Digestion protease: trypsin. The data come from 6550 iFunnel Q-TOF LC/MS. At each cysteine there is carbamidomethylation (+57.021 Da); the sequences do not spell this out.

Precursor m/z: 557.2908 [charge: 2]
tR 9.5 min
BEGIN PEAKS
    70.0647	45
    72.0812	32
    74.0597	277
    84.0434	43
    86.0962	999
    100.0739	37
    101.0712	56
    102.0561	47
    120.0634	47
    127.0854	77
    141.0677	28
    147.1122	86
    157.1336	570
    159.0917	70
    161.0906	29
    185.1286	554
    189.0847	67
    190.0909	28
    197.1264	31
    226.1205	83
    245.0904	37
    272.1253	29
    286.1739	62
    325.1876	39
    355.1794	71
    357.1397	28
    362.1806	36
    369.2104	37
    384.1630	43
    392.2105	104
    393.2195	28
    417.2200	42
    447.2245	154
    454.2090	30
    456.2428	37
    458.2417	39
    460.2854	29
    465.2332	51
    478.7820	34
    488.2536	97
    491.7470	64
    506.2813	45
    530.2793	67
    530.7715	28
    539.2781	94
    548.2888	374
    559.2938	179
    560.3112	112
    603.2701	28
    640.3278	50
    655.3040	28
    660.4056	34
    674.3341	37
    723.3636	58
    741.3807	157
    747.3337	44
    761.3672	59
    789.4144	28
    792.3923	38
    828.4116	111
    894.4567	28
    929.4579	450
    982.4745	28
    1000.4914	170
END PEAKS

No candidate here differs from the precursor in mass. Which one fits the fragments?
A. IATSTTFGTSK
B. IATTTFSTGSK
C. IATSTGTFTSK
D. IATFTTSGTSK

A
Series b and y, matched ions: 11 for A, 8 for B, 9 for C and 8 for D.

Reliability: firm
Annotated peaks:
86.0962: imm L/I
157.1336: a2
185.1286: b2
929.4579: y9
548.2888: precursor-H2O++
74.0597: imm T
1000.4914: y10
741.3807: y7
828.4116: y8
392.2105: y4
539.2781: y5
147.1122: y1
189.0847: int TS
491.7470: y10-H2O++
286.1739: b3
723.3636: y7-H2O
465.2332: y9++
640.3278: y6
456.2428: b5-H2O
362.1806: y7-H2O++
161.0906: int TS-CO
982.4745: y10-H2O